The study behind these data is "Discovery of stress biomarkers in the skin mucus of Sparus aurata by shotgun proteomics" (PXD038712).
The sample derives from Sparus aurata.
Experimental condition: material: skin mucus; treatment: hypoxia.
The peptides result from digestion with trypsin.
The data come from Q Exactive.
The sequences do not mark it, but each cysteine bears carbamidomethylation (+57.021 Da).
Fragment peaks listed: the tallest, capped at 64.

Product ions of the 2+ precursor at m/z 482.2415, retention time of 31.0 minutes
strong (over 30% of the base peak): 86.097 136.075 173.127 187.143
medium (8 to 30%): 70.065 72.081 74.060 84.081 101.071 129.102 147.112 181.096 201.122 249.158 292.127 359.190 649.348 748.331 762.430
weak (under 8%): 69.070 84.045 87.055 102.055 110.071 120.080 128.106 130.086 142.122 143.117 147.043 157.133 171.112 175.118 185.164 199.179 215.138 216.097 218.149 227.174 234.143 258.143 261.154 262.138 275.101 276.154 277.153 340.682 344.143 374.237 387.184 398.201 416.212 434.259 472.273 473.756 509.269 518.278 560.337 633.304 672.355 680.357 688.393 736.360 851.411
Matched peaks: 70.065 [Imm-P] | 84.045 [Imm-E-H2O] | 84.081 [Imm-K-NH3] | 86.097 [Imm-L/I] | 101.071 [Imm-Q] | 102.055 [Imm-E] | 129.102 [y1-H2O] | 130.086 [y1-NH3] | 136.075 [Imm-Y] | 147.112 [y1] | 262.138 [y2] | 275.101 [b2-NH3] | 292.127 [b2] | 359.190 [y3] | 472.273 [y4] | 672.355 [y6]
Best match: YQAEIPDK [0.85]; alternatively TIDDLEEK isolated at M+1 [0.05]
PTMs: none; Monoisotopic mass: 962.4709 Da; Explained intensity: 44%; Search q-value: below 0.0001; Neutral mass: 962.468 Da; Stretches of unproven order: Y1-Q2, A3-E4